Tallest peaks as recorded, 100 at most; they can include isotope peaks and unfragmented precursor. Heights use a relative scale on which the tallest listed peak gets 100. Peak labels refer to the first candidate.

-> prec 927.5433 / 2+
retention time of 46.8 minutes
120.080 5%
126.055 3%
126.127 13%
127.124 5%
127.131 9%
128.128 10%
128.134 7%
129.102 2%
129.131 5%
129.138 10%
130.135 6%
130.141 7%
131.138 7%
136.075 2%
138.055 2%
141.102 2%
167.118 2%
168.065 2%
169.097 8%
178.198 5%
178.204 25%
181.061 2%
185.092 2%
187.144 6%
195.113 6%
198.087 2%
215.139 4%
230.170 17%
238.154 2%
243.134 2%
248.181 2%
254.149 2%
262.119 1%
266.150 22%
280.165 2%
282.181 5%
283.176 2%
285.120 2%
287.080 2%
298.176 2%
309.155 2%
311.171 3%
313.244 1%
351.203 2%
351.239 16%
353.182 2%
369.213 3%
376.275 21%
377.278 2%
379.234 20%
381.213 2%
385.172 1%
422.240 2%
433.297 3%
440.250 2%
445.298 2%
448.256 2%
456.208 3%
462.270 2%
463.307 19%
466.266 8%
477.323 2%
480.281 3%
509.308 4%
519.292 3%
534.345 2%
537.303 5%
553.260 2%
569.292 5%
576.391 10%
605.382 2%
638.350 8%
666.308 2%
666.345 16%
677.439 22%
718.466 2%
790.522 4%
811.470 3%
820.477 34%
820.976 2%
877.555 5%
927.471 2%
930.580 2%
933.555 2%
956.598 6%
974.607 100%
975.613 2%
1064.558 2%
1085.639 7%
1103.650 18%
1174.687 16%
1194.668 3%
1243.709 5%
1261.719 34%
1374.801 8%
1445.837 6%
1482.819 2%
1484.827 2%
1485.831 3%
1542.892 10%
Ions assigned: reporter ion 126.13, reporter ion 127.12, reporter ion 127.13, reporter ion 128.13, reporter ion 128.13, reporter ion 129.13, reporter ion 129.14, reporter ion 130.14, reporter ion 130.14, reporter ion 131.14, int(PA-CO) 141.10, int(PP-CO) 167.12, int(PA) 169.10, int(PS) 185.09, a2 187.14, int(PP) 195.11, b2 215.14, intact tag 230.17, int(PPA) 266.15, int(PSI-H2O) 280.17, int(PAI) 282.18, int(PSI) 298.18, int(PAIS) 369.21, y1 376.28, y1 isotope 377.28, int(LPPA) 379.23, int(SAEP) 385.17, int(PAISA) 440.25, y2-H2O 445.30, b5-H2O 462.27, y2 463.31, int(PPAIS) 466.27, b5 480.28, int(PPAISA) 537.30, int(PAISAE) 569.29, y3 576.39, y4 677.44, y5 790.52, y14-H2O²⁺ 811.47, y14²⁺ 820.48, y14²⁺ isotope 820.98, y6 877.56, y7-H2O 956.60, y7 974.61, y7 isotope 975.61, b11 1064.56, y8-H2O 1085.64, y8 1103.65, y9 1174.69, y10-H2O 1243.71, y10 1261.72, y11 1374.80, y12 1445.84, y13 1542.89
Top hit: TLPPAISAEPSITLSK[+229.1629]
P(correct): 99%
Modifications: a TMT 6/10/11-plex tag on K16
Molecular formula: C81[13C]4H145N18[15N]O26
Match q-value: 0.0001
Organism: Mus musculus
Precursor neutral mass: 1853.072 Da
Residues the ladder does not order: T1-L2

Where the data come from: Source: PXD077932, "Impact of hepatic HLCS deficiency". The sample under study is from Mus musculus. The sample: run type: fraction series; material: liver; genotype: Hlcs floxed; time: 24 h fasted; tmt mix: eGFP-injected control and iCre-injected Hlcs liver knockout; fraction: 1. The proteins were cleaved with trypsin. Spectra were acquired by HCD fragmentation; the instrument was Orbitrap Fusion Lumos.